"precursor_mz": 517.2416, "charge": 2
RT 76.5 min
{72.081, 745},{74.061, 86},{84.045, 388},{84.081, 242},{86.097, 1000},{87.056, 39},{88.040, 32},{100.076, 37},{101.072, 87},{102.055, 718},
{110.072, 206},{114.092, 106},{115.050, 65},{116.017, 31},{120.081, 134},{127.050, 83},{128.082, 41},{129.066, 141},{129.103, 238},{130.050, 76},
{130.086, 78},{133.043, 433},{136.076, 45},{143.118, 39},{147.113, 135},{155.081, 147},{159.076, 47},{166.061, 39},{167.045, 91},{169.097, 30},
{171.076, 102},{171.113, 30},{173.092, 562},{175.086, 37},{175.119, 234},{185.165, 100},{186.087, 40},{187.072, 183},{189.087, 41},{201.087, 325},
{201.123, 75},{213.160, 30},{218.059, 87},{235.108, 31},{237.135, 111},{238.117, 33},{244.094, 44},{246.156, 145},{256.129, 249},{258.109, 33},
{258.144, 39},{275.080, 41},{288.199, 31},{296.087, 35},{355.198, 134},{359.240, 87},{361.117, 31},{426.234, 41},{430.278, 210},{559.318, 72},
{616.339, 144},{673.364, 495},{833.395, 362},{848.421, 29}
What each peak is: 175.12: y1, 246.16: y2, 359.24: y3, 430.28: y4, 559.32: y5, 616.34: y6, 673.36: y7, 833.40: y8, 201.09: b2, 361.12: b3, 173.09: a2, 244.09: GGE internal, 258.11: GEA internal, 275.08: C[Carbamidomethyl]GG internal, 84.05: E-H2O immonium, 86.10: L/I immonium, 102.06: E immonium, 133.04: C(cam) immonium
Hits:
1) AEC[Carbamidomethyl]GGEALAR - 99%
PTMs: carbamidomethylation on C3; Chemical formula: C40H68N14O16S; Mass error: +2.7 ppm; Share of listed intensity explained: 54%; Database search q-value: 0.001; Measured neutral mass: 1032.469 Da

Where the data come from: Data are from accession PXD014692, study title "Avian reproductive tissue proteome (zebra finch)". The sample derives from Taeniopygia guttata. Experimental condition: run type: fraction series; extract: RIPA buffer protein extract, SDS-PAGE in-gel tryptic digest. Cleaved with trypsin. Spectra from Q Exactive, fragmentation method HCD.